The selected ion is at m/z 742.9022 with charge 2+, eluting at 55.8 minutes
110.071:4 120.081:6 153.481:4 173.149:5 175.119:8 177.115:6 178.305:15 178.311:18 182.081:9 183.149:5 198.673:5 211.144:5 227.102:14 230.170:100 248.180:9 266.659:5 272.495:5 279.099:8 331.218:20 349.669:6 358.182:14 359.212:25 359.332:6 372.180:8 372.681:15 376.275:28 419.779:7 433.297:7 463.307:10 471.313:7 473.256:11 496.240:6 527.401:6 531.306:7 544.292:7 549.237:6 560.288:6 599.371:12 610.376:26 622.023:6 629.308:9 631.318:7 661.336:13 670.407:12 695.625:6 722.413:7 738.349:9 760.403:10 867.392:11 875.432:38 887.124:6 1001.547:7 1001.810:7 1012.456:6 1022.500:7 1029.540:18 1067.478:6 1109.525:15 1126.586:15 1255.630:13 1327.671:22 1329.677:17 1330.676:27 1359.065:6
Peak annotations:
120.08  Imm-F
230.17  cleaved tag
331.22  a1+
359.21  b1+
376.28  y1+
463.31  y2+
473.26  b2+
560.29  b3+
610.38  y3+
661.34  b4+
760.40  b5+
875.43  b6+
1022.50  b7+
1109.53  b8+
1126.59  y8+
Top hit: (+229.16)-ENSTVDFSK(+229.16), probability 0.99
PTMs: a TMT 6/10/11-plex tag on the N-terminus and a TMT 6/10/11-plex tag on K9; Elemental formula: C59[13C]8H107N13[15N]2O22; Calculated monoisotopic mass: 1483.7924 Da; Matched intensity: 43%; Bonds covered: 8 of 8; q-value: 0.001; Precursor neutral mass: 1483.790 Da

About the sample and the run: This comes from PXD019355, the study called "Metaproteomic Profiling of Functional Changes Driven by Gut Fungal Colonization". Species of origin: Mus musculus. Jejunal tissue lysed by bead-beating, trypsin digested, TMT 6-plex labelled, C18 nanoLC 120 min gradient, Orbitrap Fusion Lumos with MS2 and MS3 (SPS) acquisition. Sample details: material: jejunal tissue. The protease used was trypsin. Measured on Orbitrap Fusion Lumos (HCD).